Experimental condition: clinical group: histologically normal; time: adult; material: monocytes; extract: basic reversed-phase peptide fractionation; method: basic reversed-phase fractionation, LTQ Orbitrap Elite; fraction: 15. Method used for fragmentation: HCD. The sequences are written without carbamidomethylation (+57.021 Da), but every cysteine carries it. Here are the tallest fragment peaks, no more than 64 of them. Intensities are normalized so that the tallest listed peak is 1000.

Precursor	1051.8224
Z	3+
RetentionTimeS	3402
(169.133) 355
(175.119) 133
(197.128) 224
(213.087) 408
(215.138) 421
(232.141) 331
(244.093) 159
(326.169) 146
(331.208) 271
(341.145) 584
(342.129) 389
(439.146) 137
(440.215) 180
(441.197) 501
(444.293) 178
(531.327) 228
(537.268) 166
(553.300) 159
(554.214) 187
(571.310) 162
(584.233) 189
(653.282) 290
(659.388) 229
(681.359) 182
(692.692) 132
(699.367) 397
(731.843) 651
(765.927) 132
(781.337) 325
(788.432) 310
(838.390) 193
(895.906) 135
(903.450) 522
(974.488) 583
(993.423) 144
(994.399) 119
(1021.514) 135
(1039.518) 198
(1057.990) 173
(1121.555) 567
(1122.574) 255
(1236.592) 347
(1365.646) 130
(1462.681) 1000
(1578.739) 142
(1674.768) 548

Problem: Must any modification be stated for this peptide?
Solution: No reportable modification.

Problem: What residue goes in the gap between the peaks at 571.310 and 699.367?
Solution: The step is 128.057; glutamine (Q) has residue mass 128.059 and matches it.

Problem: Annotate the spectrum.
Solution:
175.12: y1
232.14: y2
331.21: y3
444.29: y4
531.33: y5
659.39: y6
788.43: y7
903.45: y8
974.49: y9
1121.56: y10
1236.59: y11
1365.65: y12
1462.68: y13
731.84: y13²⁺
1674.77: y15
1057.99: y19²⁺
215.14: b2
571.31: b5
699.37: b6
1039.52: b9
197.13: b2-H2O
553.30: b5-H2O
681.36: b6-H2O
1021.51: b9-H2O
213.09: internal PD
244.09: internal QD
326.17: internal PVE
341.15: internal DQP
342.13: internal EDP
440.22: internal DQPV
441.20: internal PVED
537.27: internal PDQPV
554.21: internal PDPED
653.28: internal PVEDPD

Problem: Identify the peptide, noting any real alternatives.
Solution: TLIQDQPDQPVEDPDPEDFADEQSLVGR (confidence 0.99)